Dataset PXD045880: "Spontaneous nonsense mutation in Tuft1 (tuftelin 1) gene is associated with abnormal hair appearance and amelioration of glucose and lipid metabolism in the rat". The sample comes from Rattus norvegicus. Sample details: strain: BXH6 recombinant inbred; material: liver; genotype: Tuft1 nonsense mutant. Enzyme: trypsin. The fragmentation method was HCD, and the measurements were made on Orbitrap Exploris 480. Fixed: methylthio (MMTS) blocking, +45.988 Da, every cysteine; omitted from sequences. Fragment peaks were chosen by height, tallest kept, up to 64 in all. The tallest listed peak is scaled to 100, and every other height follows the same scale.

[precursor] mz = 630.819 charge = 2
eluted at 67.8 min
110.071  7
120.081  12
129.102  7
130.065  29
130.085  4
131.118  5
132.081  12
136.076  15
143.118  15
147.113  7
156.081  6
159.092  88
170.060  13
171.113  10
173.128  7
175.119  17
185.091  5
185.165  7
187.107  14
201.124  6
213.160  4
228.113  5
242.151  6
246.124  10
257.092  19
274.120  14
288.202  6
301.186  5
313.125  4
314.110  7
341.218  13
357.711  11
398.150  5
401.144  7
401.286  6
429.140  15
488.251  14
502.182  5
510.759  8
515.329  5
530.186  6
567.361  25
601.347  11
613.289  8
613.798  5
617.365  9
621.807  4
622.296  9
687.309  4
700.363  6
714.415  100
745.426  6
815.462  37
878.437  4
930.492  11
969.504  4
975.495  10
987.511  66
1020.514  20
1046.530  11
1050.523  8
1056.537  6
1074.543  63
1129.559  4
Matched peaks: 714.42 y6 | 159.09 imm W | 987.51 y9 | 1074.54 y10 | 815.46 y7 | 175.12 y1 | 274.12 b2 | 930.49 y8 | 357.71 y6^2+ | 246.12 a2 | 622.30 precursor-NH3^2+ | 617.37 y5 | 288.20 y2 | 1056.54 y10-H2O | 401.29 y3 | 185.09 internal-PS | 969.50 y9-H2O | 621.81 precursor-H2O^2+
Assignment: WSGDTPSELLR (prob. 99%)
Cleavages seen: 9 of 10 | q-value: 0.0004